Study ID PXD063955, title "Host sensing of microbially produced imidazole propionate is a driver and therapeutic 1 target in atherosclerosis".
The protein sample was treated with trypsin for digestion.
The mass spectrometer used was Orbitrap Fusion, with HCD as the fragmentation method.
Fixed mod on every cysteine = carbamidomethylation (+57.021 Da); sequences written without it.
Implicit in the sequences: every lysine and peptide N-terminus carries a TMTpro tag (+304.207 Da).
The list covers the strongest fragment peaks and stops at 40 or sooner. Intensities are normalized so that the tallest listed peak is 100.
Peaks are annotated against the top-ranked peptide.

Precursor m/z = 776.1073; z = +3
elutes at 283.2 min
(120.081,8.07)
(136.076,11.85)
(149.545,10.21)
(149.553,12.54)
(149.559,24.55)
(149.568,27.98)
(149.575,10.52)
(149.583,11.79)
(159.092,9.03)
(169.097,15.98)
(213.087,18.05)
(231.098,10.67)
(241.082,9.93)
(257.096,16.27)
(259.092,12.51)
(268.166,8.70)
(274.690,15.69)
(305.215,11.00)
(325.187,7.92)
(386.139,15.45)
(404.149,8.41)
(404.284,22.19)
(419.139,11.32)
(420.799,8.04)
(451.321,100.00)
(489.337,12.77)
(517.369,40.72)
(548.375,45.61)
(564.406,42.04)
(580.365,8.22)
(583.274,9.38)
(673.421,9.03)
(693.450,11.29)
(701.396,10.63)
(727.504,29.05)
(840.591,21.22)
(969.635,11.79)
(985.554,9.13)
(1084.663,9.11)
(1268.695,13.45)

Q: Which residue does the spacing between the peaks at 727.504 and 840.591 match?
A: With a residue mass of 113.084, leucine or isoleucine (L/I) matches the gap of 113.087.

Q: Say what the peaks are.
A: 136.076 Imm-Y, 231.098 int EE-CO, 241.082 int EE-H2O, 259.092 int EE, 305.215 tag ion, 404.284 b1, 451.321 y1, 517.369 b2, 564.406 y2, 727.504 b4, 840.591 b5, 969.635 b6, 985.554 y5, 1084.663 b7

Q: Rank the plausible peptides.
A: VLPLLEDQEEEYLK, probability 0.98

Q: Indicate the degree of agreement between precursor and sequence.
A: That is an error of +1.5 ppm, since the calculated m/z is 776.1061.

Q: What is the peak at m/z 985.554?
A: The ion observed at m/z 985.554 is y5. It represents the last 5 residues (EEYLK), charge 1+.

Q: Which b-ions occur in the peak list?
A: b1, b2, b4, b5, b6 and b7.